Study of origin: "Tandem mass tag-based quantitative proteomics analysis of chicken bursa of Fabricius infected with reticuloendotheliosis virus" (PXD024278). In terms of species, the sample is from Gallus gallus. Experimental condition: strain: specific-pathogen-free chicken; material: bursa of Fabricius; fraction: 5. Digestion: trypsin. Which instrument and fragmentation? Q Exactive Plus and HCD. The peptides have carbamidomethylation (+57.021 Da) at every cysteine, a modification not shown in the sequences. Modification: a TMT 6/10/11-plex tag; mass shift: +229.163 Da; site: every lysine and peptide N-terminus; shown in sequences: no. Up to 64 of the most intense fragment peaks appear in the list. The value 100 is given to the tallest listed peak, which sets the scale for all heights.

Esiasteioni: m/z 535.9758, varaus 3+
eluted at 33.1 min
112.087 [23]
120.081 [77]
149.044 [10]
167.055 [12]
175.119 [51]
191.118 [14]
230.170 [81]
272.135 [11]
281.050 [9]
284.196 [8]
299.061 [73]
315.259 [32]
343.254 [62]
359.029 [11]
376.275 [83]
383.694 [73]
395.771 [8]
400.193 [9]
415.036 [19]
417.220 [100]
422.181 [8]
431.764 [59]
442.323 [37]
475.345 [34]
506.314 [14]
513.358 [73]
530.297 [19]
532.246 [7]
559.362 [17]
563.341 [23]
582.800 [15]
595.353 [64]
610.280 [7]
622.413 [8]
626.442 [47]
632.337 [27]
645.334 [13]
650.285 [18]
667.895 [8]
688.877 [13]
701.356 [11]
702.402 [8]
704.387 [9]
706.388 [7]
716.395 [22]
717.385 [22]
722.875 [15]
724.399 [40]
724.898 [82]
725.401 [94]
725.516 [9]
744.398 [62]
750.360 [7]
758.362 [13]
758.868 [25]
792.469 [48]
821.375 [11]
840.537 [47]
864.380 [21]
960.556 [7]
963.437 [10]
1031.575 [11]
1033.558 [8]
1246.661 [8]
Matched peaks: y1 175.119, y3 417.220, y4 532.246, y5 645.334, y6 744.398, y10^2+ 582.800, y11^2+ 632.337, b1 343.254, b2 442.323, b3 513.358, b4 626.442, b5 725.516, y2-17 272.135, y3-17 400.193, y7-17 864.380, a1 315.259, precursor-17^3+ 530.297, internal VAI 284.196, R-17 immonium 112.087, whole tag 230.170
Hits: {"LVAIVDVIDQNR, carrying a sodium ion in place of a proton (+21.982 Da) at an undetermined site": "90%"}
Protein: Large ribosomal subunit protein eL14 (RPL14, A0A8V0Z4Q7) | Organism: Gallus gallus | Precursor neutral mass: 1604.906 Da